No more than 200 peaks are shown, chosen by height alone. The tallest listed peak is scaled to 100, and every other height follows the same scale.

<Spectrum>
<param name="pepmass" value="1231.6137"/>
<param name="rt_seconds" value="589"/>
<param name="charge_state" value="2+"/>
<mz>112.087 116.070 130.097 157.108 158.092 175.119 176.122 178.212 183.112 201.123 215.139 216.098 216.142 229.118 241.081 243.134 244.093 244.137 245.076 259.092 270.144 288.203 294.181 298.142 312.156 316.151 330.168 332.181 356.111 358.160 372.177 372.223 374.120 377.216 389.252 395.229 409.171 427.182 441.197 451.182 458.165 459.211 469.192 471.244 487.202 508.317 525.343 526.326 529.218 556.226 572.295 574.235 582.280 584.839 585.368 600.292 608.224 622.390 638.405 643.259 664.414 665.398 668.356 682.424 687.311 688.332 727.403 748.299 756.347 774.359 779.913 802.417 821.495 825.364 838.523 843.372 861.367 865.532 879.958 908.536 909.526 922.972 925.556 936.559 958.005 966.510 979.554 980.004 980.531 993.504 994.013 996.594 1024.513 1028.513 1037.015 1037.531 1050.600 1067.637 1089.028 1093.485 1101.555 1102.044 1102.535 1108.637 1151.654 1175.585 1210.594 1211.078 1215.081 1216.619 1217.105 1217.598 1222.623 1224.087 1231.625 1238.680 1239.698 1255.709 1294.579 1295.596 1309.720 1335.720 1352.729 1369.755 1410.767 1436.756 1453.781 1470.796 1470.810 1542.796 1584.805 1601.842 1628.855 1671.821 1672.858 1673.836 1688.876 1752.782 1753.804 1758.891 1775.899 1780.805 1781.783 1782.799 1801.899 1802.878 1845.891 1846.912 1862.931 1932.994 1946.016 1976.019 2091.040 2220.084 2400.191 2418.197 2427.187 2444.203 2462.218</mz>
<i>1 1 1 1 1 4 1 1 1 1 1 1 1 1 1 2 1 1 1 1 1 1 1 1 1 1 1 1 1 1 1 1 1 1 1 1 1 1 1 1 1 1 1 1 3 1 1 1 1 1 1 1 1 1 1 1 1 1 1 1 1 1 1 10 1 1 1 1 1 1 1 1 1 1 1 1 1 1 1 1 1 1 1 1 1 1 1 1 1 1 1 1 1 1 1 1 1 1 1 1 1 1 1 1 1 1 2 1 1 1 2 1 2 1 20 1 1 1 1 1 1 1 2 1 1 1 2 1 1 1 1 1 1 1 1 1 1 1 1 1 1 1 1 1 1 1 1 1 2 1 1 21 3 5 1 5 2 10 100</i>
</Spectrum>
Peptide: LEEDISSSMTNSTAASRPPVTLR (confidence 0.90)
PTMs: none | Intensity explained: 72% | Backbone bonds with an ion: 20 of 22 | Residues the ladder does not order: L1-E2, P19-V20
What each peak is:
  175.119 y1
  288.203 y2
  389.252 y3
  585.368 y5
  682.424 y6
  838.523 y7
  925.556 y8
  996.594 y9
  1067.637 y10
  584.839 y11^2+
  1255.709 y12
  1369.755 y13
  1470.796 y14
  1601.842 y15
  1688.876 y16
  1775.899 y17
  1862.931 y18
  1976.019 y19
  2091.040 y20
  2220.084 y21
  243.134 b2
  372.177 b3
  487.202 b4
  600.292 b5
  687.311 b6
  1780.805 b17
  157.108 y1-H2O
  158.092 y1-NH3
  372.223 y3-NH3
  664.414 y6-H2O
  665.398 y6-NH3
  821.495 y7-NH3
  908.536 y8-NH3
  1050.600 y10-NH3
  1151.654 y11-NH3
  1238.680 y12-NH3
  1352.729 y13-NH3
  1453.781 y14-NH3
  1584.805 y15-NH3
  1758.891 y17-NH3
  922.972 y18-H2O^2+
  980.004 y19-NH3^2+
  1037.015 y20-H2O^2+
  469.192 b4-H2O
  582.280 b5-H2O
  843.372 b8-H2O
  215.139 a2
  459.211 a4
  572.295 a5
  2462.218 p
  294.181 int(PPV)
  298.142 int(DIS-H2O)
  316.151 int(DIS)
  358.160 int(EDI)
  374.120 int(EED)
  395.229 int(PPVT)
  112.087 immonium R-NH3
  176.122 y1 13C
  216.142 a2 13C
  244.137 b2 13C

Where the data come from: The enzyme used for digestion was trypsin. Spectrometer: Orbitrap Fusion Lumos.